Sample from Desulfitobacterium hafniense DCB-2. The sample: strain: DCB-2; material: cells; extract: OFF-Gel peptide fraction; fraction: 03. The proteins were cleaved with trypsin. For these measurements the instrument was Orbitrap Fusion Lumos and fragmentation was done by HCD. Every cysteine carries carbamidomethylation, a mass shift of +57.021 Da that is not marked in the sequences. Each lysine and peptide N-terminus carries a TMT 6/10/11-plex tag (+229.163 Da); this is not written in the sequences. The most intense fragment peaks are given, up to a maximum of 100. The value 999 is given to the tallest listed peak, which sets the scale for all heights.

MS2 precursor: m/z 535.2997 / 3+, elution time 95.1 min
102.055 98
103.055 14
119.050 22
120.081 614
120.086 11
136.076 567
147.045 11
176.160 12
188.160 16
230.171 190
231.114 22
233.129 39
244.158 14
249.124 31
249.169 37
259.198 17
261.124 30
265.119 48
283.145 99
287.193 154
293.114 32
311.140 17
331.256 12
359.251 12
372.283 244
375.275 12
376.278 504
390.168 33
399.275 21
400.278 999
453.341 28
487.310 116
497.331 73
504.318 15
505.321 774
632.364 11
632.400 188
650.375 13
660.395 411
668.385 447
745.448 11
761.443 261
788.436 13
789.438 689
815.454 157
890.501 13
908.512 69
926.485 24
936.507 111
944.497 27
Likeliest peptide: GLPYEFYEK
Reliability: 99%
Formula: C72[13C]8H116N12[15N]2O20
Calculated monoisotopic mass: 1602.8699 Da
Precursor error: +4.6 ppm
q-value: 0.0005
From protein: Acetate kinase (ackA, B8FRT2)
Protein positions: 163-171
Order not fixed by the main ion series: none
Peaks accounted for: 376.278 = y1 +K, 505.321 = y2 +E, 668.385 = y3 +Y, 815.454 = y4 +F, 944.497 = y5 +E, 287.193 = b1 +G, 400.278 = b2 +L, 497.331 = b3 +P, 660.395 = b4 +Y, 789.438 = b5 +E, 936.507 = b6 +F, 359.251 = y1-NH3, 487.310 = y2-H2O, 244.158 = y2-H2O^2, 650.375 = y3-H2O, 926.485 = y5-H2O, 259.198 = a1, 372.283 = a2, 632.400 = a4, 761.443 = a5, 908.512 = a6, 233.129 = internal PY-CO, 261.124 = internal PY, 265.119 = internal YE-CO, 283.145 = internal FY-CO, 293.114 = internal YE, 311.140 = internal FY, 390.168 = internal PYE, 102.055 = imm E, 120.081 = imm F, 136.076 = imm Y, 230.171 = intact tag